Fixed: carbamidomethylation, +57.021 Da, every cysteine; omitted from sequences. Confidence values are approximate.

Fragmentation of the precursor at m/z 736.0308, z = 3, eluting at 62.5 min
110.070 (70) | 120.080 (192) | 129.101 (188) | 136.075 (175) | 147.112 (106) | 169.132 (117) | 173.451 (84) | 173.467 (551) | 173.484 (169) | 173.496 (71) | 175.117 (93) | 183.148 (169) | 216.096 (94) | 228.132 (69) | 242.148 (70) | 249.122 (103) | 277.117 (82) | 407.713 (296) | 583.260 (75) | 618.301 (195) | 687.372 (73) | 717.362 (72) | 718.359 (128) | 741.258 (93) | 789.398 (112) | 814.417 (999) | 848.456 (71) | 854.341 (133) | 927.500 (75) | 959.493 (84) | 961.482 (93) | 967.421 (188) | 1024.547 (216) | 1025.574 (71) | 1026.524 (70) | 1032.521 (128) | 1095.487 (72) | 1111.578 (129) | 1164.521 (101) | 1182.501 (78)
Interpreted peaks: 175.117 = y1; 618.301 = y5; 717.362 = y6; 814.417 = y7; 407.713 = y7++; 927.500 = y8; 1024.547 = y9; 1111.578 = y10; 741.258 = b6; 854.341 = b7; 967.421 = b8; 1095.487 = b9; 1182.501 = b10; 1164.521 = b10-H2O; 216.096 = int(QS); 242.148 = int(LQ); 110.070 = H immonium
Best candidate: EAENHCILQSPIPVSCPVR
How sure: high, 99%
Modified residues: only the fixed ones | Elemental formula: C93H152N28O30S2 | Precursor error: +1.6 ppm | Intensity explained: 50% | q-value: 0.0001 | Observed mass: 2205.071 Da | Order taken from the database: E1-C6, S15-V18

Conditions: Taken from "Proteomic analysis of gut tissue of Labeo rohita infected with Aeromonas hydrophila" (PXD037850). The biological material was derived from Labeo rohita. Sample conditions: material: intestine tissue; treatment: vehicle (PBS injection); time: 48 hours post infection. Digestion of the proteins employed trypsin. Precursors were fragmented using HCD; instrument: Orbitrap Fusion.